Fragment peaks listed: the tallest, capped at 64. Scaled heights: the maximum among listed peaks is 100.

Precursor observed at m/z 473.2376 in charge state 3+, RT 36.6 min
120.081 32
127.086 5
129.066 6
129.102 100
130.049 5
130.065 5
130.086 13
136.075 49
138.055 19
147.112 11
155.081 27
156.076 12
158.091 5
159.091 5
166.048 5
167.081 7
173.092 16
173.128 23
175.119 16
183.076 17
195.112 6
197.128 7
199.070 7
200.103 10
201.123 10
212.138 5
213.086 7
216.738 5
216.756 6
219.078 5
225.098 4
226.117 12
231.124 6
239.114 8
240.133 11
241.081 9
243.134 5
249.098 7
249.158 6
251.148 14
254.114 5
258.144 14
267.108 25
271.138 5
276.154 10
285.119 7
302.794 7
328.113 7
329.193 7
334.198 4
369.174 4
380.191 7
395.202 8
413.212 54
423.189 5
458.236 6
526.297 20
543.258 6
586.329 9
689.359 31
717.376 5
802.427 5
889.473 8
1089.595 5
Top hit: EAAQESLYIHEK
Posterior probability: 99%
Elemental formula: C62H96N16O22 | Explained intensity: 47% | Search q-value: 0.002
What each peak is: 129.10 [y_1-H2O]; 130.09 [y_1-NH3]; 136.08 [immonium Y]; 147.11 [y_1]; 173.09 [a_2]; 183.08 [b_2-H2O]; 254.11 [b_3-H2O]; 258.14 [y_2-H2O]; 271.14 [internal AAQ]; 276.15 [y_2]; 380.19 [internal IHE]; 395.20 [y_3-H2O]; 413.21 [y_3]; 526.30 [y_4]; 543.26 [internal YIHE]; 689.36 [y_5]; 889.47 [y_7]

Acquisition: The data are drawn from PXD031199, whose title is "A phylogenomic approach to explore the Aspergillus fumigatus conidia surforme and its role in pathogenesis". The sample: material: conidial surface peptides (trypsin shaving); medium: potato dextrose agar. Digested with trypsin. The peptides were measured on Q Exactive HF.